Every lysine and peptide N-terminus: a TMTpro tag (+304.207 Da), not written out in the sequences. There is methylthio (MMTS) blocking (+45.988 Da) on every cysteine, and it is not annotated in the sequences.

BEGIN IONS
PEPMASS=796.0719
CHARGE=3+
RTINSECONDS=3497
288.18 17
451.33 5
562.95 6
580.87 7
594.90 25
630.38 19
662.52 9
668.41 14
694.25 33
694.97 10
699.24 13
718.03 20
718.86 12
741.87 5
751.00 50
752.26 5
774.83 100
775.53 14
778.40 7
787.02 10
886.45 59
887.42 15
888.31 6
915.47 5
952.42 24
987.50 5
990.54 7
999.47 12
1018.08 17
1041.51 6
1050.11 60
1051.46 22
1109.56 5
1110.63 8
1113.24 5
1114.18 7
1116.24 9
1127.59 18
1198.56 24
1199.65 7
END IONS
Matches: {"M(+15.99)EGGGAEVHAQLPSLEGDLR": 0.99}
Elemental formula: C94[13C]7H165N27[15N]2O35S | Theoretical neutral mass: 2385.1919 Da | Intensity explained: 63% | Cleavages seen: 8 of 19 | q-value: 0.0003 | From protein: Neuroblast differentiation-associated protein AHNAK (AHNAK, Q09666) | Location: 5248-5267 | Precursor neutral mass: 2385.194 Da | Residues the ladder does not order: M1-G5, A6-E7, P13-D18, L19-R20
Fragment ions:
  288.18 y2
  594.90 b9(2+)
  630.38 b10(2+)
  668.41 y12(2+)
  694.25 b11(2+)
  718.03 y13(2+)
  741.87 b12-H2O(2+)
  751.00 b12(2+)
  752.26 b5
  886.45 y8
  887.42 y8+i
  952.42 b7
  999.47 y9
  1050.11 b18(2+)
  1051.46 b8
  1109.56 y10-H2O
  1110.63 y10-NH3
  1127.59 y10
  1198.56 y11
  1199.65 y11+i

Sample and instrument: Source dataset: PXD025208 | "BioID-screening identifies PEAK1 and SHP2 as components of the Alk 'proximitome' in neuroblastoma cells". The sample was sourced from Homo sapiens. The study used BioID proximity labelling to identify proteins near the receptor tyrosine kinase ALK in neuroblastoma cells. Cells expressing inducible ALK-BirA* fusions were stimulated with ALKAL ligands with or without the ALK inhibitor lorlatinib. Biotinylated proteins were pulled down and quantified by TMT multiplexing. Sample conditions: strain: neuroblastoma cell line expressing inducible ALK-BirA*; material: cells; extract: streptavidin pull-down of biotinylated proteins. Enzyme: trypsin. Spectra from Orbitrap Fusion Lumos, fragmentation method CID. Fragment m/z values are accurate only to about 0.5.